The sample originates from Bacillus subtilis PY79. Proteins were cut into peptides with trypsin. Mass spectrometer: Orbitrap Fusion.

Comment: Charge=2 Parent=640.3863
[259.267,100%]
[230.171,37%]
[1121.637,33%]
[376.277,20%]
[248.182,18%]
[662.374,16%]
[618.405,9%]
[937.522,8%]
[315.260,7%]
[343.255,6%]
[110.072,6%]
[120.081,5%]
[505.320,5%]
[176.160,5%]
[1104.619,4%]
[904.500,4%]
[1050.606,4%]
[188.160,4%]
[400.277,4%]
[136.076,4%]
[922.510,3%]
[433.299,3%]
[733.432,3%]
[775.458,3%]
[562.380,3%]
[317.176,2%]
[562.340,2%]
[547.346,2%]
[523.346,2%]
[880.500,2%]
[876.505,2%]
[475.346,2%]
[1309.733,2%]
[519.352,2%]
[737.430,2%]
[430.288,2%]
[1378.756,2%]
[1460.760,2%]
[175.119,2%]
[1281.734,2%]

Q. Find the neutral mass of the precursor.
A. 1278.758 Da. Working: subtract the proton mass 1.00728 from the m/z, then multiply by 2.

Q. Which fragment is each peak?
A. y1 +K[TMT6plex] at 376.28, y2 +E at 505.32, y3 +I at 618.41, y4 +D at 733.43, y5 +F at 880.50, y6 +G at 937.52, b1 +[TMT6plex]-L at 343.26, b2 +G at 400.28, b3 +F at 547.35, b4 +D at 662.37, b5 +I at 775.46, b6 +E at 904.50, a1 at 315.26, a3 at 519.35, a6 at 876.51, Imm-F at 120.08, cleaved tag at 230.17

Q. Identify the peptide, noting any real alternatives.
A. [TMT6plex]-LGFDIEK[TMT6plex]
ID confidence: 0.99

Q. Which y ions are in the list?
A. y1, y2, y3, y4, y5 and y6.

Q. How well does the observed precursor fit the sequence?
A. Expected m/z 640.3867; deviation -0.7 ppm.

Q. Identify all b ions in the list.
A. b1, b2, b3, b4, b5 and b6.